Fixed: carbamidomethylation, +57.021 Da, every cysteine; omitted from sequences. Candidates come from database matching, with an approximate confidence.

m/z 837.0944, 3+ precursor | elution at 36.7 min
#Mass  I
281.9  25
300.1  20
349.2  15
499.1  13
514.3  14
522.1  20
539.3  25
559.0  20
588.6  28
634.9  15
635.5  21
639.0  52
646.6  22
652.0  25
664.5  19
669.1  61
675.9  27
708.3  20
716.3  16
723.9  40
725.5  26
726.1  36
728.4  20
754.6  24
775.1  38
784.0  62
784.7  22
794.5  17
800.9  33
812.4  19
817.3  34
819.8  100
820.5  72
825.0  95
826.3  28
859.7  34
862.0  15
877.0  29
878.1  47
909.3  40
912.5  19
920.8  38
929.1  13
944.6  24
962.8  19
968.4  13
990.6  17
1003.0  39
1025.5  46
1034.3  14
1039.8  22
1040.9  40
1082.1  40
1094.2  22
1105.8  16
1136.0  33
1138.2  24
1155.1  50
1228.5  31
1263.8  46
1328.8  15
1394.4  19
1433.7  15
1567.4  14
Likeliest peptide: AGSIINISSVVGETGNTGQANYAASK
Estimated confidence: probable
PTMs: none
Cleavages seen: 7 of 25
Fragment assignments: b7-NH3 = 652.0; b14++ = 664.5; b7 = 669.1; y7 = 723.9; y16++ = 784.0; b17++ = 800.9; b18-H2O++ = 820.5; y9 = 909.3; y19++ = 920.8; b20++ = 929.1; y20-H2O++ = 968.4; y21++ = 1034.3; y14-NH3 = 1394.4; y16 = 1567.4

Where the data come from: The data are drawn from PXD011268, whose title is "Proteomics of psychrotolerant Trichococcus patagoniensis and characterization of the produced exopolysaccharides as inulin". Species: Trichococcus patagoniensis. Experimental condition: strain: DSM 18806T; material: cells; treatment: growth at 30 °C; extract: French press lysate, in-gel tryptic digest; fraction: gel slice a. The proteins had been digested by trypsin. Acquired on LTQ Orbitrap with CID. Expect fragment mass errors of up to 0.5 m/z.